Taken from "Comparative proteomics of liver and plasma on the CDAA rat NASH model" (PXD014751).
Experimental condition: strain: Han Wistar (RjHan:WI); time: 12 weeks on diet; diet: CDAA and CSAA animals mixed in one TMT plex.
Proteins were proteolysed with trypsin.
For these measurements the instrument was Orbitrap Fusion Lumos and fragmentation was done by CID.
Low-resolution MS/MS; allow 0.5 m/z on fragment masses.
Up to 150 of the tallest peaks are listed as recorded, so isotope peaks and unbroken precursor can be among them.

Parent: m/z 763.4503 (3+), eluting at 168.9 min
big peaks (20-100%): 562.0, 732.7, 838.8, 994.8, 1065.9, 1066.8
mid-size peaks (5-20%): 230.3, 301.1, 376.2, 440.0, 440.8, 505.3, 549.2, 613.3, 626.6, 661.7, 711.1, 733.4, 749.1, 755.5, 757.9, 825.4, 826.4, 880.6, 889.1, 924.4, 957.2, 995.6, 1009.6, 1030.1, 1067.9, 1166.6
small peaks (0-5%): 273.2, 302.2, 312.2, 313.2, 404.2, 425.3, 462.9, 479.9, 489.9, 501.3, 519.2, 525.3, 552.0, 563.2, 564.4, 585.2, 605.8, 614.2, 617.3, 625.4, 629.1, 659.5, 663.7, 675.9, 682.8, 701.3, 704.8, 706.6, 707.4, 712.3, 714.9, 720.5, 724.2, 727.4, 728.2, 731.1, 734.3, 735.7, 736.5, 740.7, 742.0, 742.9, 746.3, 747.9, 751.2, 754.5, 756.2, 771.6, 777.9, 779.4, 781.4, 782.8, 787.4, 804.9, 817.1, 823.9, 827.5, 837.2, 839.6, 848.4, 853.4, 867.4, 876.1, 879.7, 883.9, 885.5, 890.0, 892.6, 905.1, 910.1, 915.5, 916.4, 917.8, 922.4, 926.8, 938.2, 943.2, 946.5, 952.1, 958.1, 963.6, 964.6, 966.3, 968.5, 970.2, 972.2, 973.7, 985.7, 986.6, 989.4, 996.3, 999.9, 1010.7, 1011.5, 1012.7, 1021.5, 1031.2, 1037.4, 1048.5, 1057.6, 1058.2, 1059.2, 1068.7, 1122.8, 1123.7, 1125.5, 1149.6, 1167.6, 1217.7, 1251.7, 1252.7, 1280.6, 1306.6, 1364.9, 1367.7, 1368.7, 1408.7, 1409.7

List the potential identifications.
#1 (+229.16)-APNTPDVLEIEFK(+229.16)K(+229.16): 99%

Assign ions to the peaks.
994.8 y(13)++, 838.8 y(10)++, 732.7 y(8)++, 562.0 y(5)++, 957.2 b(13)++, 825.4 b(6)+, 1166.6 b(9)+, 440.8 y(3)++, 505.3 y(4)++, 301.1 b(1)+, 924.4 b(7)+, 1009.6 y(4)+, 880.6 y(3)+, 613.3 b(4)+, 376.2 y(1)+, 826.4 b(6)+ isotope, 889.1 y(11)++, 273.2 a(1)+, 1167.6 b(9)+ isotope, 1122.8 y(5)+, 682.8 y(7)++, 1010.7 y(4)+ isotope, 1364.9 y(7)+, 1251.7 y(6)+, 1123.7 y(5)+ isotope, 614.2 b(4)+ isotope

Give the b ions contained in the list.
b1, b4, b6, b7, b9 and b13.

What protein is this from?
Argininosuccinate synthase (Ass1, P09034), residues 216 to 229.

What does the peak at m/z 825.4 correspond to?
m/z 825.4 corresponds to b(6)+, i.e. the first 6 residues (APNTPD), charge 1+.

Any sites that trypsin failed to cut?
After K13; 1 in total.